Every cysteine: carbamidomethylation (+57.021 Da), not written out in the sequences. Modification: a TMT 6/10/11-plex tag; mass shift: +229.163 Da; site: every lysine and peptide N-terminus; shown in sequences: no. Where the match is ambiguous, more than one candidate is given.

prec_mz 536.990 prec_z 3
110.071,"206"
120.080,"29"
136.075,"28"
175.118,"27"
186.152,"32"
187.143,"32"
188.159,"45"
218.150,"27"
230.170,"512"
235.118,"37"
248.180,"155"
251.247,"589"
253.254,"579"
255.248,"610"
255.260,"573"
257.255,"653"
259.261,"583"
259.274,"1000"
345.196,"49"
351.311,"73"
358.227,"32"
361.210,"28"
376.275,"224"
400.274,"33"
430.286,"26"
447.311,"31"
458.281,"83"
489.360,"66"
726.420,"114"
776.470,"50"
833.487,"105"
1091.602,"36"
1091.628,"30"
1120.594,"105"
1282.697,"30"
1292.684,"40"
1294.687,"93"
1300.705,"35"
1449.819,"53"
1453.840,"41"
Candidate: MKDSAEIK, probability 0.90
PTMs: only the fixed ones | Theoretical neutral mass: 1607.9525 Da | Intensity explained: 15% | Bond coverage: 4 of 7 | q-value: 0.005 | Neutral mass: 1607.948 Da | Order taken from the database: K2-D3, S4-E6
What each peak is: 230.170 -> tag ion | 361.210 -> b1 | 376.275 -> y1 | 489.360 -> y2 | 776.470 -> y5 | 833.487 -> b3 | 1120.594 -> b6

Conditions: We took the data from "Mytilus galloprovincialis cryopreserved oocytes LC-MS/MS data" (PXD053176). The sample was sourced from Mytilus galloprovincialis. Conditions of this sample: material: oocytes; multiplexed conditions: seawater control, DMSO 1.5 M, ethylene glycol 1.5 M, each cryoprotectant with flash freezing or monitored slow freezing; fraction: 5. Cleaved with trypsin. The mass spectrometer was LTQ Orbitrap Elite.